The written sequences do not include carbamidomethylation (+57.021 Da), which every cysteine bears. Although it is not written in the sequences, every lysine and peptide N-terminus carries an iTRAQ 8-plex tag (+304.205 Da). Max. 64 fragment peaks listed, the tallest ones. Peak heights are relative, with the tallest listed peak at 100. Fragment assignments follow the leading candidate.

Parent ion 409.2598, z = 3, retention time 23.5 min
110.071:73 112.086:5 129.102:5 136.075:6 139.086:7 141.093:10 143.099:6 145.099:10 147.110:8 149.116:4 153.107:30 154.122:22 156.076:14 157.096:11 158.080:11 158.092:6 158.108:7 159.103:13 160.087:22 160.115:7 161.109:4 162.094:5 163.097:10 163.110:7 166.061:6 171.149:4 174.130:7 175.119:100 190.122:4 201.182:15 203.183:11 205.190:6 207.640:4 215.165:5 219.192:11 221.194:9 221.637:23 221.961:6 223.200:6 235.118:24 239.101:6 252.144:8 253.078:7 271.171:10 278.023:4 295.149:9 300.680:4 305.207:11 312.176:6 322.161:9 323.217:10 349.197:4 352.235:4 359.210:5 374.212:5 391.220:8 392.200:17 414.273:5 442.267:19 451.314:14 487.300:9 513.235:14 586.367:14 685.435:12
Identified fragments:
  175.119 y1
  110.071 imm(H)
  221.637 b1++
  442.267 b1
  586.367 y5
  685.435 y6
  271.171 b2++
  487.300 y4
  158.092 y1-NH3
  374.212 y3
  414.273 a1
  112.086 imm(R-NH3)
Rank 1: HVVVIAQR [firm]
Modifications: only the fixed ones
Molecular formula: C48[13C]7H96N17[15N]O13
Matched intensity: 37%
Backbone bonds with an ion: 6 of 7
From protein: 40S ribosomal protein S7 (C7M84_012915, A0A3R7MSS7)
Species: Penaeus vannamei
Measured neutral mass: 1224.758 Da
Residues whose order the peaks leave open: A6-Q7

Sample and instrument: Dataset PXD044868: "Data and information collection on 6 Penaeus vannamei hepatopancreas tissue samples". Source species: Penaeus vannamei. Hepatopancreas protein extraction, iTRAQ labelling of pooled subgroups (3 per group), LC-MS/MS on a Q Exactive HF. Recorded for this sample: material: hepatopancreas; treatment: white spot syndrome virus infection; time: 12 h post infection. The digest was prepared with trypsin. The data come from Q Exactive HF.